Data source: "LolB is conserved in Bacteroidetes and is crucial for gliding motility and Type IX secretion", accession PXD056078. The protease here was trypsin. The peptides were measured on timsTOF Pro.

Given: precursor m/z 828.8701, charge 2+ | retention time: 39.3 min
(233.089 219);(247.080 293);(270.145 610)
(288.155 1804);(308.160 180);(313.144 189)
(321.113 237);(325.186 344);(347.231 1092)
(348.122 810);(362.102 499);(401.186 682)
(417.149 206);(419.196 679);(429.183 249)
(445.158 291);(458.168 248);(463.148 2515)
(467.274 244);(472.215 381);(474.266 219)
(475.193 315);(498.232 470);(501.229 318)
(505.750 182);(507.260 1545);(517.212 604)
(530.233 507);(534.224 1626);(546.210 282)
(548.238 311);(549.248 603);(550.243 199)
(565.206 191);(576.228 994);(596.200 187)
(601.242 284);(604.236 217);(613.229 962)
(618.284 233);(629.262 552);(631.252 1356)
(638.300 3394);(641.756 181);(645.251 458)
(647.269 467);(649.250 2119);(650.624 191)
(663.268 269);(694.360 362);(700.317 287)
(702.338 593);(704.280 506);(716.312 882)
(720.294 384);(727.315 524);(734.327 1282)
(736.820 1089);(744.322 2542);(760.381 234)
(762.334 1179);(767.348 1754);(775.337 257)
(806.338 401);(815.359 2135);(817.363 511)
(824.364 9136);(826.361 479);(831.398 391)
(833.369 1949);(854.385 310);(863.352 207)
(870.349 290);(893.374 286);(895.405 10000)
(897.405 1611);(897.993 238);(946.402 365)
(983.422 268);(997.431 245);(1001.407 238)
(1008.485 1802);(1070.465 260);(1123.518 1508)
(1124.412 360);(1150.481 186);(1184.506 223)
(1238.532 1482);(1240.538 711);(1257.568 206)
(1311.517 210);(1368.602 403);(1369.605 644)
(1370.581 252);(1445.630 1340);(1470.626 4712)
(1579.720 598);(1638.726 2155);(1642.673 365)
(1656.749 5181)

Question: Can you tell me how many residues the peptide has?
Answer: Residue count: 15.

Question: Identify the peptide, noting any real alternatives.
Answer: SVTMDDIAGEMC(+57.02)ISK (99%)

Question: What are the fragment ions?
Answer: 270.15 = b3-H2O, 288.16 = b3, 347.23 = y3, 348.12 = internal-TMD, 362.10 = internal-MDD, 401.19 = b4-H2O, 419.20 = b4, 463.15 = internal-TMDD, 507.26 = y4, 534.22 = b5, 638.30 = y5, 649.25 = b6, 744.32 = b7-H2O, 762.33 = b7, 767.35 = y6, 815.36 = b8-H2O, 824.36 = y7, 833.37 = b8, 895.41 = y8, 1008.49 = y9, 1123.52 = y10, 1150.48 = b11, 1238.53 = y11, 1470.63 = y13

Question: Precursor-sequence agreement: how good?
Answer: +3.1 ppm, based on a calculated m/z of 828.8675.

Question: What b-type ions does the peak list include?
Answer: b3, b4, b5, b6, b7, b8 and b11.

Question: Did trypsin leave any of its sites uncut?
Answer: No missed cleavages.

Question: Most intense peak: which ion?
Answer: m/z 895.405 is labelled y8, which refers to the last 8 residues (AGEMCISK), charge 1+.